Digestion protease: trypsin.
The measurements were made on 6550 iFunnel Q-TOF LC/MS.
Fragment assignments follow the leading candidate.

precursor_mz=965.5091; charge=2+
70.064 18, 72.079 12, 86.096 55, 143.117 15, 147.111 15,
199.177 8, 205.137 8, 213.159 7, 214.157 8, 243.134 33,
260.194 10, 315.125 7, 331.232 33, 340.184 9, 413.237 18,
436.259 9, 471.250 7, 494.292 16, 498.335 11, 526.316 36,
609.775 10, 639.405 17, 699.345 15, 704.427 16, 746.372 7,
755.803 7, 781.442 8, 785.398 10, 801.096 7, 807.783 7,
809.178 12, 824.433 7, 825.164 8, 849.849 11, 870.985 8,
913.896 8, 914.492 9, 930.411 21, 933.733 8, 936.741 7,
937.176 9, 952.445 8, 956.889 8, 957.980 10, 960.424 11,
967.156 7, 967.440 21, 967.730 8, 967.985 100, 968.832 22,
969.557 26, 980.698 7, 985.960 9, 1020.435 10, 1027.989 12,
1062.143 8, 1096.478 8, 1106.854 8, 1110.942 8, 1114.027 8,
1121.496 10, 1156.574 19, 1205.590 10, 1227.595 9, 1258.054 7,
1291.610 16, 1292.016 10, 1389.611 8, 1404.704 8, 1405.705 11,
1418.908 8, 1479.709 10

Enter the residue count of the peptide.
The peptide is 17 residues long.

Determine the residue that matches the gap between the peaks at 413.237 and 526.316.
Measured gap 113.079 versus residue mass 113.084: a match to leucine or isoleucine (L/I).

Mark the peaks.
immonium L/I at 86.10; b5 at 526.32; y3 at 331.23; b4 at 413.24; immonium P at 70.06; b6 at 639.41; y6 at 704.43; y4 at 494.29; y11 at 1291.61; y1 at 147.11; a2 at 143.12; y12 M+1 at 1405.71; y2 at 260.19; y12 at 1404.70

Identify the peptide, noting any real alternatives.
GILEILDDDNQPIYALK - very high, 99%